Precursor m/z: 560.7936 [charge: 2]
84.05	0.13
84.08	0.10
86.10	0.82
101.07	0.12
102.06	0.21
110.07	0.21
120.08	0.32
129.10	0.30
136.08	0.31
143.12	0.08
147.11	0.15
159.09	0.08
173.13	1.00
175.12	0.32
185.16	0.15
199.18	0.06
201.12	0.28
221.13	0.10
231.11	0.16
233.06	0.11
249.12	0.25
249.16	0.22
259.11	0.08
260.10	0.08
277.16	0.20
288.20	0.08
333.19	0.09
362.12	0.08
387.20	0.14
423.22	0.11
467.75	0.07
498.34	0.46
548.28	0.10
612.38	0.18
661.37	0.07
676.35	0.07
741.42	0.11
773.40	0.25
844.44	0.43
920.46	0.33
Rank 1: YLAPMLDAAR
Match confidence: 90%
Mods: none
Error: -1.8 ppm
Share of listed intensity explained: 33%
Cleavages seen: 4 of 9
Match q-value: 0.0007
Explained peaks:
84.05	0.13 <?>
84.08	0.10 <?>
86.10	0.82 <immonium L/I>
101.07	0.12 <?>
102.06	0.21 <?>
110.07	0.21 <?>
120.08	0.32 <?>
129.10	0.30 <?>
136.08	0.31 <immonium Y>
143.12	0.08 <?>
147.11	0.15 <?>
159.09	0.08 <?>
173.13	1.00 <?>
175.12	0.32 <y1+>
185.16	0.15 <?>
199.18	0.06 <?>
201.12	0.28 <?>
221.13	0.10 <?>
231.11	0.16 <?>
233.06	0.11 <?>
249.12	0.25 <?>
249.16	0.22 <a2+>
259.11	0.08 <?>
260.10	0.08 <?>
277.16	0.20 <b2+>
288.20	0.08 <?>
333.19	0.09 <?>
362.12	0.08 <?>
387.20	0.14 <y7++>
423.22	0.11 <?>
467.75	0.07 <?>
498.34	0.46 <?>
548.28	0.10 <?>
612.38	0.18 <?>
661.37	0.07 <?>
676.35	0.07 <y6+>
741.42	0.11 <?>
773.40	0.25 <y7+>
844.44	0.43 <y8+>
920.46	0.33 <?>

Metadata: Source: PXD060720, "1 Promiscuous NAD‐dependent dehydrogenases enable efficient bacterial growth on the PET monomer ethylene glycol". Organism(s): Paracoccus denitrificans SD1. Recorded for this sample: material: cells. Cleaved with trypsin. Acquisition details: instrument Orbitrap Exploris 480, fragmentation HCD.